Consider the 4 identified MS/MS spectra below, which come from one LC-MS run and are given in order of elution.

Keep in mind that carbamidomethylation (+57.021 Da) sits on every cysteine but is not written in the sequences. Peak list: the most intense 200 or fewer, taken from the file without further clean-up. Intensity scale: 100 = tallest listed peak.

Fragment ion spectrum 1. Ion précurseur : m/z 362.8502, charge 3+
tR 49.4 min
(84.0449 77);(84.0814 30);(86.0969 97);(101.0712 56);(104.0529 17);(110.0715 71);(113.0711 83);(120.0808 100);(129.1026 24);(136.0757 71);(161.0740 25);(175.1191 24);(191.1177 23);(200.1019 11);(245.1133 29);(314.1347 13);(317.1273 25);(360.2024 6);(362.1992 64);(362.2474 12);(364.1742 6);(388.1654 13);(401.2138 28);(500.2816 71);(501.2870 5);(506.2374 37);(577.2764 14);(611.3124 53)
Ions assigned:
y2 245.1133
y3 401.2138
y4 500.2816
b3 317.1273
b4 388.1654
y5-NH3 611.3124
a2 161.0740
immonium E-H2O 84.0449
immonium Q 101.0712
immonium M 104.0529
y4 iso1 501.2870
Top hit: GMQAAQVRPE 0.99

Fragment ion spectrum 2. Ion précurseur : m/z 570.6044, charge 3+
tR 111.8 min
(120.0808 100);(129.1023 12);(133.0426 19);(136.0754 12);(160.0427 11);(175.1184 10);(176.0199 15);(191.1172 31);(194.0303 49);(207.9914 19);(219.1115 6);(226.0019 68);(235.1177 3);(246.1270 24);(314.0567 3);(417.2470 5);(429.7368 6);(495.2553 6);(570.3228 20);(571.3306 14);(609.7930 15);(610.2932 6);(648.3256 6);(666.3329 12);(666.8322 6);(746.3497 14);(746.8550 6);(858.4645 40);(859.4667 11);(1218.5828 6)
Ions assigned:
y1 175.1184
y5 648.3256
y7 858.4645
y7++ 429.7368
y8++ 495.2553
y10 1218.5828
y10++ 609.7930
y11++ 666.3329
y12++ 746.3497
b2 219.1115
a2 191.1172
immonium F 120.0808
immonium C(cam) 133.0426
y10++ iso1 610.2932
y11++ iso1 666.8322
y12++ iso1 746.8550
y7 iso1 859.4667
Top hit: FACINDMPIKESER 0.99

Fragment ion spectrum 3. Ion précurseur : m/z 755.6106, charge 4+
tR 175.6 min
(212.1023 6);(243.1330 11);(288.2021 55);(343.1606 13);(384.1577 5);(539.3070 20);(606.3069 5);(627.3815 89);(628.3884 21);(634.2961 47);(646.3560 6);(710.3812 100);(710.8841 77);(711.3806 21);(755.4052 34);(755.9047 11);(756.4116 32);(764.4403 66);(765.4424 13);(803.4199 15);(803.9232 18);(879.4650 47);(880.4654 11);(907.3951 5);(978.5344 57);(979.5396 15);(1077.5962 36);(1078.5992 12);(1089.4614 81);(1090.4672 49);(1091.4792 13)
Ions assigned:
y2 288.2021
y5 627.3815
y6 764.4403
y7 879.4650
y8 978.5344
y9 1077.5962
y9++ 539.3070
y11++ 646.3560
y13++ 710.3812
y14++ 803.4199
b3 384.1577
b5 634.2961
b9 1089.4614
internal-NP 212.1023
internal-LE 243.1330
internal-GADV 343.1606
y5 iso1 628.3884
y13++ iso1 710.8841
y13++ iso2 711.3806
y6 iso1 765.4424
y14++ iso1 803.9232
y7 iso1 880.4654
y8 iso1 979.5396
y9 iso1 1078.5992
b9 iso1 1090.4672
b9 iso2 1091.4792
Top hit: YGYIHPEDNPNNWGADVVVDHPLELR 0.90

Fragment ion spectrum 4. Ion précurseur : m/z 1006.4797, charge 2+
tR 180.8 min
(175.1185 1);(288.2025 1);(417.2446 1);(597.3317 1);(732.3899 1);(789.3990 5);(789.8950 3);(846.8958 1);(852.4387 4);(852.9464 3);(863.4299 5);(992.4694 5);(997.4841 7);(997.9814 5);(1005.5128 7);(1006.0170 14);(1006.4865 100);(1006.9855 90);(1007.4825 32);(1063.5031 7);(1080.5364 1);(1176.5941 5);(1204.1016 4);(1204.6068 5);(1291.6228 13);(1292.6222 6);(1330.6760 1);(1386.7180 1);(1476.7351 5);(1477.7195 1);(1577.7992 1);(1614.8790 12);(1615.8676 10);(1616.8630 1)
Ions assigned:
y1 175.1185
y2 288.2025
y3 417.2446
y6 732.3899
y7 863.4299
y8 992.4694
y9 1063.5031
y10 1176.5941
y11 1291.6228
y13 1476.7351
y14 1577.7992
y14++ 789.3990
precursor-H2O++ 997.4841
precursor++ 1006.4865
y14++ iso1 789.8950
precursor-H2O++ iso1 997.9814
precursor++ iso1 1006.9855
precursor++ iso2 1007.4825
y11 iso1 1292.6222
Top hit: YGVDTGKDLAEMSLDELR 0.90

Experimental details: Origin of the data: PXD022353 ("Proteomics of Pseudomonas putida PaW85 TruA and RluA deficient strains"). The sample is from Pseudomonas putida KT2440. Recorded for this sample: strain: PaW85 (KT2440 isogenic); material: whole cells; genotype: wild type; medium: M9 glucose + casamino acids; time: mid-log phase. The sample was digested using trypsin. Measurements were performed with LTQ Orbitrap XL as the instrument.